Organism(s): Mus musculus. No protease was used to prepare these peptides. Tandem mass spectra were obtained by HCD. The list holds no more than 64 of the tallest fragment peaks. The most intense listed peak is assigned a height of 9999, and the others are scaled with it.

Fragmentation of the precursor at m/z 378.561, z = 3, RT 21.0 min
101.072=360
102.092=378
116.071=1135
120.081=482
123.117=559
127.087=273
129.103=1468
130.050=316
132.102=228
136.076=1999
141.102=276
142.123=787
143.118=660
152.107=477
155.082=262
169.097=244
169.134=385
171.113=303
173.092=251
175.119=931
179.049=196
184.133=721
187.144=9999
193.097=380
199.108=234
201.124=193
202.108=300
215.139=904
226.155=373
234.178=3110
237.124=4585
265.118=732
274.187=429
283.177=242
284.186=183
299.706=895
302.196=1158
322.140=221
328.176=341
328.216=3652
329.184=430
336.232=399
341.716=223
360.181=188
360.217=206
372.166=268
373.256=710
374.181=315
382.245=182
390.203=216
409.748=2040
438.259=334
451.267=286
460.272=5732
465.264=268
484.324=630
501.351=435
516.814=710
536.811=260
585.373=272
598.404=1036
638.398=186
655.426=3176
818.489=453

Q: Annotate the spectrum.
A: 187.14 [a2], 460.27 [y8++], 237.12 [TY-CO internal], 328.22 [y6++], 655.43 [y6], 409.75 [y7++], 136.08 [imm Y], 598.40 [y5], 175.12 [y1], 215.14 [b2], 299.71 [y5++], 265.12 [TY internal], 373.26 [y3], 516.81 [y9++], 484.32 [y4-NH3], 818.49 [y7], 501.35 [y4], 274.19 [y2], 226.16 [PK internal], 451.27 [y8-H2O++], 127.09 [GP-CO internal], 155.08 [GP internal], 283.18 [GPK internal], 322.14 [TYG internal], 638.40 [y6-NH3], 382.25 [GPKV internal]

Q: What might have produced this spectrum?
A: TITYGPKVVR
Confidence: 99%

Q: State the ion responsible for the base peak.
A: m/z: 187.144 | Ion: a2 | Description: the first 2 residues (TI), charge 1+, minus CO

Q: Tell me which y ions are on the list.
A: y1, y2, y3, y4, y5, y6, y7, y8 and y9.

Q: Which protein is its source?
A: Fatty acid-binding protein, liver (Fabp1, P12710), residues 51 to 60.